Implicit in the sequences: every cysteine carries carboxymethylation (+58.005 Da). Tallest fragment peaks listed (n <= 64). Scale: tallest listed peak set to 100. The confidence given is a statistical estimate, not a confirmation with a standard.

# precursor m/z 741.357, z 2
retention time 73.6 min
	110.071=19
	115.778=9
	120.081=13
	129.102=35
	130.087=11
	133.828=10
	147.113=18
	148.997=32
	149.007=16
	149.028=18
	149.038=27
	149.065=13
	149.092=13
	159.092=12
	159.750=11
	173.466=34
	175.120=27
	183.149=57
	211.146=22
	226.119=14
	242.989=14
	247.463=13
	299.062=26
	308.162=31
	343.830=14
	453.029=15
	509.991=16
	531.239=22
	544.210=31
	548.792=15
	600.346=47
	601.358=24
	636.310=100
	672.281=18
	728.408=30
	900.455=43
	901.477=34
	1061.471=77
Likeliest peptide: (pyro)-QVPICGDQPEAKR (confidence 99%)
PTMs: cyclisation to pyroglutamate on the N-terminus
Elemental formula: C62H100N18O22S
Theoretical neutral mass: 1480.6980 Da
Bond coverage: 7 of 12
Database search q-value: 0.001
Species: Homo sapiens
Observed mass: 1480.699 Da
What each peak is:
  175.120 y1
  600.346 y5
  728.408 y6
  900.455 y8
  1061.471 y9
  531.239 y9^2+
  636.310 y11^2+
  308.162 b3
  544.210 PICGD internal

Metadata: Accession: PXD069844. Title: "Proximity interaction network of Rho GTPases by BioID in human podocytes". Source organism: Homo sapiens. Cleavage enzyme: trypsin. Data acquired on Orbitrap Fusion.